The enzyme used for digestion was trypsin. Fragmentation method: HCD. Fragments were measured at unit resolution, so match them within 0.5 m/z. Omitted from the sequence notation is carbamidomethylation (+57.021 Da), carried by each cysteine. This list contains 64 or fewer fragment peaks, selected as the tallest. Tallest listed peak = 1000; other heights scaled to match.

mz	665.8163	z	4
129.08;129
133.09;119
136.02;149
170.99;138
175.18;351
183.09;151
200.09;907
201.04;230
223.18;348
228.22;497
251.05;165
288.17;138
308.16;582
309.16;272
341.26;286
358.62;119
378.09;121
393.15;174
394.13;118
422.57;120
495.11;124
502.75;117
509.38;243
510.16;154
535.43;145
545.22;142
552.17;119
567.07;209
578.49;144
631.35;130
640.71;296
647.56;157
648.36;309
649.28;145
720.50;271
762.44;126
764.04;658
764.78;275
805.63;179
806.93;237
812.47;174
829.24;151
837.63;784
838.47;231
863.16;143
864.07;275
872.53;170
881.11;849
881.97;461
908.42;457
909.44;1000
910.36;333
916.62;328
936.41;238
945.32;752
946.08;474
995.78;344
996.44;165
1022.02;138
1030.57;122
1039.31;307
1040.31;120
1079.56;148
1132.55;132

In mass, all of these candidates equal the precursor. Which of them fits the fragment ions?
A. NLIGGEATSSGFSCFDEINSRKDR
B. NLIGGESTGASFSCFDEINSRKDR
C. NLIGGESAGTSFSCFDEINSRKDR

NLIGGESTGASFSCFDEINSRKDR, choice B. Looking at matched b and y ions, we get 15 for A, 18 for B and 16 for C.

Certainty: 99%
Peaks accounted for: 175.18 -> y1 | 200.09 -> a2 | 228.22 -> b2 | 341.26 -> b3 | 509.38 -> y8(2+) | 720.50 -> y11(2+) | 764.04 -> y12(2+) | 764.78 -> b15(2+) | 812.47 -> b9-NH3 | 837.63 -> y13(2+) | 881.11 -> y14(2+) | 916.62 -> y15(2+) | 945.32 -> y16(2+) | 995.78 -> y17(2+) | 1039.31 -> y18(2+) | 1132.55 -> y9